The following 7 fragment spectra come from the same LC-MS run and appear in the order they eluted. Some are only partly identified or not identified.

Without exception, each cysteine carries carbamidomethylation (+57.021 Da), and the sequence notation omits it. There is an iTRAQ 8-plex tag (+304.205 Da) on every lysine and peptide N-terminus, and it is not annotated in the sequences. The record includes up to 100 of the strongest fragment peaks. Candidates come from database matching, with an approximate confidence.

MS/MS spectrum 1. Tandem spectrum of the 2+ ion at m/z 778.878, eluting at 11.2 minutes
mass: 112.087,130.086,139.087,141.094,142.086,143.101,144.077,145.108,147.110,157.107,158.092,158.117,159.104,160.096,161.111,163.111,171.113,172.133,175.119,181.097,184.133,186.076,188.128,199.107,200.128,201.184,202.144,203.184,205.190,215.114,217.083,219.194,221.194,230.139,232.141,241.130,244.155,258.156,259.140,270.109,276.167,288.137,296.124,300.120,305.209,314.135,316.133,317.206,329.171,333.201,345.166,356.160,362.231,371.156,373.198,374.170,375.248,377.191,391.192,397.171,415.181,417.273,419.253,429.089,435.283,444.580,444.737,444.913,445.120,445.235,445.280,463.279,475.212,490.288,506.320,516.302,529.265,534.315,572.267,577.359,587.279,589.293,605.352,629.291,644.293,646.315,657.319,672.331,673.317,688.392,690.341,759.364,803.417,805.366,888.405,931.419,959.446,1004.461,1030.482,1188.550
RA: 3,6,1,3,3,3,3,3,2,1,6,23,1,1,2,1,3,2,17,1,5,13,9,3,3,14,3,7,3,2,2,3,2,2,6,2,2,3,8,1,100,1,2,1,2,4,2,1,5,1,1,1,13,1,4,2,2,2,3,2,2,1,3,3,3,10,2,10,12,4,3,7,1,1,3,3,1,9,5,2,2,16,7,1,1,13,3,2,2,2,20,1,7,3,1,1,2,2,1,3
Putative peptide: GTAAM[+15.9949]DTPTDTR (confidence 99%)
Share of listed intensity explained: 53%
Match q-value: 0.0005
Measured neutral mass: 1555.741 Da
Fragment ions: immonium R-NH3 (112.087); y1-H2O (157.107); y1-NH3 (158.092); int(TP-CO) (171.113); y1 (175.119); int(TP-H2O) (181.097); int(TP) (199.107); int(DT) (217.083); y2-H2O (258.156); y2-NH3 (259.140); y2 (276.167); int(DTP-H2O) (296.124); intact tag (305.209); int(DTP) (314.135); b1 (362.231); y3-NH3 (374.170); y3 (391.192); int(DTPT) (415.181); a2 (435.283); b2 (463.279); y4-NH3 (475.212); a3 (506.320); b3-H2O (516.302); b3 (534.315); y5-NH3 (572.267); a4 (577.359); y5 (589.293); b4 (605.352); y6-H2O (672.331); y6-NH3 (673.317); b5-CH4SO (688.392); y6 (690.341); b6-CH4SO (803.417); y7 (805.366); y8-CH4SO (888.405); y9-CH4SO (959.446); y10-CH4SO (1030.482)

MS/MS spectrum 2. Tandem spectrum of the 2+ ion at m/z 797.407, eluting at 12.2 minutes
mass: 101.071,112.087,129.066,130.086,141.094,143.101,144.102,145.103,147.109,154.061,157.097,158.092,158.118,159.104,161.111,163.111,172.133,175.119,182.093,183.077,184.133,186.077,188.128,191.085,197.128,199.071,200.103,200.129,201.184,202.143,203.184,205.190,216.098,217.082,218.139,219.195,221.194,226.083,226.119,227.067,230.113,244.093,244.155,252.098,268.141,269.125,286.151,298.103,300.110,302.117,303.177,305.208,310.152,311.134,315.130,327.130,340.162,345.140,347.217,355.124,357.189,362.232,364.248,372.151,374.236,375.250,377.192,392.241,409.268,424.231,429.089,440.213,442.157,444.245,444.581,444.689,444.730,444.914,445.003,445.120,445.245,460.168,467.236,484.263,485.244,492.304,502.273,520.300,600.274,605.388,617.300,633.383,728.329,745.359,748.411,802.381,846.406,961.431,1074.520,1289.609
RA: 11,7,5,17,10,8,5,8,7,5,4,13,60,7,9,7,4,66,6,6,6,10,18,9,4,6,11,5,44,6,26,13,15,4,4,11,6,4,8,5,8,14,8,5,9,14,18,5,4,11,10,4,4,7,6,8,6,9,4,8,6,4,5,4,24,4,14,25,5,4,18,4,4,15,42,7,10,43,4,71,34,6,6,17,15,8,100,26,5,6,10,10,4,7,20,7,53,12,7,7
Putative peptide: SQLDTQDQAQR (confidence 99%)
Share of listed intensity explained: 38%
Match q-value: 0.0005
Measured neutral mass: 1592.799 Da
Fragment ions: immonium Q (101.071); immonium R-NH3 (112.087); y1-NH3 (158.092); y1 (175.119); y2-NH3 (286.151); y2 (303.177); intact tag (305.208); int(DQA) (315.130); int(DTQ-H2O) (327.130); int(DTQ) (345.140); y3-NH3 (357.189); a1 (364.248); int(QDQ) (372.151); b1 (392.241); int(DTQD) (460.168); y4-H2O (484.263); y4-NH3 (485.244); a2 (492.304); y4 (502.273); b2 (520.300); y5-NH3 (600.274); a3 (605.388); y5 (617.300); b3 (633.383); y6-NH3 (728.329); y6 (745.359); b4 (748.411); y7 (846.406); y8 (961.431); y9 (1074.520)

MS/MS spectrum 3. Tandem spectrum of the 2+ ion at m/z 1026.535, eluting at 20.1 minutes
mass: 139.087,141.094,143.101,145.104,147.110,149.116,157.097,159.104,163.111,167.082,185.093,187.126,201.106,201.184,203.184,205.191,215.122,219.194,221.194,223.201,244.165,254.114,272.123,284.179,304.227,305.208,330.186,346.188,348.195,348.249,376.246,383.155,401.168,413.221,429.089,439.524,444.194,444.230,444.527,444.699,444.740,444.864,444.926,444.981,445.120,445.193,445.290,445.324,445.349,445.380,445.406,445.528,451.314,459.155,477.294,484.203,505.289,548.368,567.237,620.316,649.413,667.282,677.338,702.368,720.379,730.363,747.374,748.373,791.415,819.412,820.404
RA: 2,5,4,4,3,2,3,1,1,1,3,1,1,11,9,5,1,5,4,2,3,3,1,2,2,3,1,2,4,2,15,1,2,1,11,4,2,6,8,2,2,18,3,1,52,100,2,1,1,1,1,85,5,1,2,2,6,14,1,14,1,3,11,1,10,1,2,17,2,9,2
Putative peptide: AEDGAAPSPSSETPK (confidence 99%)
Share of listed intensity explained: 22%
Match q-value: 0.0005
Measured neutral mass: 2051.055 Da
Fragment ions: intact tag (305.208); a1 (348.249); b1 (376.246); y1 (451.314); a2 (477.294); b2 (505.289); y2 (548.368); b3 (620.316); y3 (649.413); b4 (677.338); a5 (720.379); b5-H2O (730.363); b5 (748.373); a6 (791.415); b6 (819.412); b6 iso1 (820.404)

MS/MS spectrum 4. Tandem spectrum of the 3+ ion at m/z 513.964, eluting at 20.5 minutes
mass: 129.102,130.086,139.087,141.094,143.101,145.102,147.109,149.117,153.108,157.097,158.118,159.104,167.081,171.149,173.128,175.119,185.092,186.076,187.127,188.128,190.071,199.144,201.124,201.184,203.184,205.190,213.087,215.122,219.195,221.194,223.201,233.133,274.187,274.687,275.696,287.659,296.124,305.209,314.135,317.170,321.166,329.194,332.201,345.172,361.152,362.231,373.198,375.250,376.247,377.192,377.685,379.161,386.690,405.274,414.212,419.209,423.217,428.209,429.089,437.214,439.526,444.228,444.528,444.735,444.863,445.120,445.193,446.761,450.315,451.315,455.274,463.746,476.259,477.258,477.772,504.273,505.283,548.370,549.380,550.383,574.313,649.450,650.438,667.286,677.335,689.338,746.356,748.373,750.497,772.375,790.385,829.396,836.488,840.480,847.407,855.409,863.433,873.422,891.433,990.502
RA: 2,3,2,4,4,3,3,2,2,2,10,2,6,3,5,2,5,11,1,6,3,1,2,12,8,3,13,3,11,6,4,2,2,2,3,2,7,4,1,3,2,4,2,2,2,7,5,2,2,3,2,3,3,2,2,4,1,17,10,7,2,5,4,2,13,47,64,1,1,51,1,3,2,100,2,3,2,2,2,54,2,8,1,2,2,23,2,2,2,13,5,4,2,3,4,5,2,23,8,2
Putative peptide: GDPDTTVVK (confidence 99%)
Share of listed intensity explained: 47%
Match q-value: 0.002
Measured neutral mass: 1538.870 Da
Fragment ions: int(VV-CO) (171.149); int(TV-CO) (173.128); int(DP-CO) (185.092); int(VV) (199.144); int(TV) (201.124); int(DP) (213.087); y2 2+ (275.696); int(PDT-H2O) (296.124); intact tag (305.209); int(PDT) (314.135); b1 (362.231); y1 (451.315); b2 (477.258); y2 (550.383); b3 (574.313); y3 (649.450); b4 (689.338); y4 (750.497); b5-H2O (772.375); b5 (790.385); a6 (863.433); b6-H2O (873.422); b6 (891.433); b7 (990.502)

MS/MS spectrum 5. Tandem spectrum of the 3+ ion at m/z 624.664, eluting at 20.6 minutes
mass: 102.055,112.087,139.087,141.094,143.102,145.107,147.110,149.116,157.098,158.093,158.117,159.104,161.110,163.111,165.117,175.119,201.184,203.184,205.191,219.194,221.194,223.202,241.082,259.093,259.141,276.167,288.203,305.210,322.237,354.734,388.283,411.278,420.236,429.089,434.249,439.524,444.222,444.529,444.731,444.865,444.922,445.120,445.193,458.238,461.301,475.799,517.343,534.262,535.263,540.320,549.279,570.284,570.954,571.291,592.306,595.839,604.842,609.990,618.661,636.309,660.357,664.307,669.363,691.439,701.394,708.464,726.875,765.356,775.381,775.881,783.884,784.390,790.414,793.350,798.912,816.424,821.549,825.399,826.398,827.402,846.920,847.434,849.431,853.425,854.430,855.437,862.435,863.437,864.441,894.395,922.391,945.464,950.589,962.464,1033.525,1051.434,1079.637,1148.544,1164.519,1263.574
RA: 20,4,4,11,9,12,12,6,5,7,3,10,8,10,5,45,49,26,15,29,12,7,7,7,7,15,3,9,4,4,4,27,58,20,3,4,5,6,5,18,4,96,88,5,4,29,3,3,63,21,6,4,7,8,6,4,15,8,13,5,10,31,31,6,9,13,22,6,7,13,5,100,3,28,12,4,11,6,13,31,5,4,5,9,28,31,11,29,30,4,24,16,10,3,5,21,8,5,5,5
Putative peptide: DDEEEELKTR (confidence 99%)
Share of listed intensity explained: 39%
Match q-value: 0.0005
Measured neutral mass: 1870.970 Da
Fragment ions: immonium E (102.055); immonium R-NH3 (112.087); y1-NH3 (158.093); y1 (175.119); y2-NH3 (259.141); y2 (276.167); intact tag (305.210); y3 2+ (354.734); y4 2+ (411.278); b1 (420.236); y5 2+ (475.799); b2 (535.263); y6 2+ (540.320); y7-H2O 2+ (595.839); y7 2+ (604.842); prec-H2O 3+ (618.661); a3 (636.309); y8-H2O 2+ (660.357); b3 (664.307); y8 2+ (669.363); y3-NH3 (691.439); y3 (708.464); y9 2+ (726.875); a4 (765.356); b4 (793.350); b8 2+ (798.912); y4 (821.549); b9 2+ (849.431); a5 (894.395); b5 (922.391); y5 (950.589); b6 (1051.434); y6 (1079.637); b7 (1164.519)

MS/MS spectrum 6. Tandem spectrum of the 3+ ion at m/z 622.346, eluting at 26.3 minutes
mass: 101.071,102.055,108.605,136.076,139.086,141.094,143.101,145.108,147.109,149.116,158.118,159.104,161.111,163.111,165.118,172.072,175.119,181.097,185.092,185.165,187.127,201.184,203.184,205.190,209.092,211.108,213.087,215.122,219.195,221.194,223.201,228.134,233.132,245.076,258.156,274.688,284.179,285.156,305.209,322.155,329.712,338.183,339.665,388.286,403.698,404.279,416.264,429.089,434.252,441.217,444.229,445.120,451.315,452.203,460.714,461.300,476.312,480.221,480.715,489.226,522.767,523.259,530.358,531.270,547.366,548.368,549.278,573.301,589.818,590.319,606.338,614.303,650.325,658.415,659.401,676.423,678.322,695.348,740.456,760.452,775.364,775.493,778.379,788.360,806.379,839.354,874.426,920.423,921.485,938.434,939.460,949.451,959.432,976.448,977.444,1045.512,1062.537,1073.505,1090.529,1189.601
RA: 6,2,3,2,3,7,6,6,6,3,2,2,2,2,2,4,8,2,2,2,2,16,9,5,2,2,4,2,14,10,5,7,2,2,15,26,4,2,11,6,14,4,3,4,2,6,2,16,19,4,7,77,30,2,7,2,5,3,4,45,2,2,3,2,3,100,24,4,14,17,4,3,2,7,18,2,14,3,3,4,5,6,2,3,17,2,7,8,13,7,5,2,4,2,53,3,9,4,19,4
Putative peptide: EDEQNGLVQPK (confidence 99%)
Share of listed intensity explained: 47%
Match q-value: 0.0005
Measured neutral mass: 1864.016 Da
Fragment ions: immonium Q (101.071); immonium E (102.055); int(NG) (172.072); int(VQ) (228.134); int(DE) (245.076); y2 2+ (274.688); int(NGL) (285.156); intact tag (305.209); b1 (434.252); y1 (451.315); y2-H2O (530.358); b2-H2O (531.270); y2 (548.368); b2 (549.278); a3 (650.325); y3-H2O (658.415); y3-NH3 (659.401); y3 (676.423); b3 (678.322); y4 (775.493); a4 (778.379); b4 (806.379); b5 (920.423); a6 (949.451); b6-H2O (959.432); b6 (977.444); a7 (1062.537); b7-NH3 (1073.505); b7 (1090.529); b8 (1189.601)

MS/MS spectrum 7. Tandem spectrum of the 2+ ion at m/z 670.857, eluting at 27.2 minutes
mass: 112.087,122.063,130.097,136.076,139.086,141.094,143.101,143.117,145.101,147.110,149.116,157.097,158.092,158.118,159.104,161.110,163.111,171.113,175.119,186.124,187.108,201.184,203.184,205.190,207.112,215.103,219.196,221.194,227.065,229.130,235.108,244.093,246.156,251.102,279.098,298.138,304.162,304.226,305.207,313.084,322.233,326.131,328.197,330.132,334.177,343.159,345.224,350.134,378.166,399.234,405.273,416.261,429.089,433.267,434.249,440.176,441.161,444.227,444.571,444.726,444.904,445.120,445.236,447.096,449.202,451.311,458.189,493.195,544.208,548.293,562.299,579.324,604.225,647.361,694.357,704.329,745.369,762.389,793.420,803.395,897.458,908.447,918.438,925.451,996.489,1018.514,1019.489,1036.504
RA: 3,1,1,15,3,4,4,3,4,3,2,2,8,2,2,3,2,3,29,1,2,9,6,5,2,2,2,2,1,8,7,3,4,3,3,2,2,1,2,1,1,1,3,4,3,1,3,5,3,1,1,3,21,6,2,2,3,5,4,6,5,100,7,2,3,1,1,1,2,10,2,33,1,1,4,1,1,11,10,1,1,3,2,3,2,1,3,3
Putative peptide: QTLDFAGER (confidence 75%); or QDTEFIQR (confidence 10%)
Another sequence also explains some of the peaks.
Measured neutral mass: 1339.699 Da
Fragment ions for the leading candidate: immonium R-NH3 (112.087); y1-NH3 (158.092); y1 (175.119); y2 (304.162); y3-H2O (343.159); a1 (405.273); b1 (433.267); y8 (908.447)

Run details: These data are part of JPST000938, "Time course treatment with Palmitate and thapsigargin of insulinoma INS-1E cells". Taxonomy: Rattus rattus. Protein digestion was performed with trypsin. Spectra from LTQ Orbitrap Velos, fragmentation method HCD.